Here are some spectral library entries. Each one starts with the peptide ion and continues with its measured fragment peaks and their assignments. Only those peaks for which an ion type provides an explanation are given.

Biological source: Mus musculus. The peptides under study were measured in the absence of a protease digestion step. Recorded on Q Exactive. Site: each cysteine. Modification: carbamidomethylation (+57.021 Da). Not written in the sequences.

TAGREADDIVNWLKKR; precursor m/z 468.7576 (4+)
145.097 376 a2
159.092 96 imm W
173.092 111 b2
175.119 121 y1
431.307 103 y3
528.840 29 y8^2+
544.394 65 y4
586.348 46 y9^2+
730.465 90 y5
798.338 42 b8-H2O
816.349 38 b8
844.508 193 y6
943.578 215 y7
1699.918 999 y14
1770.957 925 y15
Certainty: confident